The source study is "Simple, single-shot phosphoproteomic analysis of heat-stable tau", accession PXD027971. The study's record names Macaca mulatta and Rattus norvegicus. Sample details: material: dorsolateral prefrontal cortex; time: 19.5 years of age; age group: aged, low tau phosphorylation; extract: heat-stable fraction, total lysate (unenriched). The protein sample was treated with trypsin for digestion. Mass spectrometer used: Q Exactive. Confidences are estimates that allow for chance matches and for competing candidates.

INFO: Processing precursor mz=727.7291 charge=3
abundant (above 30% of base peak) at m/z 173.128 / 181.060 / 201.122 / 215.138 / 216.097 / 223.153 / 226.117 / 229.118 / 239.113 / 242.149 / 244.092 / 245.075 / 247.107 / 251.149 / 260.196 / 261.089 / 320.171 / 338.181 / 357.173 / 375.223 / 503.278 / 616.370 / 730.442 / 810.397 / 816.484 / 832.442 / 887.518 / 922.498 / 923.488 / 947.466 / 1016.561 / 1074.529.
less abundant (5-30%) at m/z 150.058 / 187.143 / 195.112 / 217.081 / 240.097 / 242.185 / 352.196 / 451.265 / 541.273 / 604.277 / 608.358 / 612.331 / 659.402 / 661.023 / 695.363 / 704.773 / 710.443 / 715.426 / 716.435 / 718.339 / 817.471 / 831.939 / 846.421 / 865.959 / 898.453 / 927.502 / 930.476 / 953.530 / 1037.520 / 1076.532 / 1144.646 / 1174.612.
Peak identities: {"260.196": "y2", "375.223": "y3", "503.278": "y4", "616.370": "y5", "715.426": "y6", "816.484": "y7", "887.518": "y8", "1016.561": "y9", "1144.646": "y10", "865.959": "y15++", "922.498": "y16++", "661.023": "y17+++", "201.122": "b2", "338.181": "b3", "451.265": "b4", "810.397": "b7", "923.488": "b8", "1037.520": "b9", "242.185": "y2-H2O", "320.171": "b3-H2O", "173.128": "a2", "352.196": "THL internal", "357.173": "ELN internal"}
Best match: VTHLTEELNKEATVIQDLK
Confidence: confident
Modified residues: none
Monoisotopic mass: 2180.1689 Da
Intensity explained: 44%
Backbone bonds with an ion: 14 of 18
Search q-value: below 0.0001
Measured neutral mass: 2180.165 Da
Stretches of unproven order: V1-T2, T5-E7, L18-K19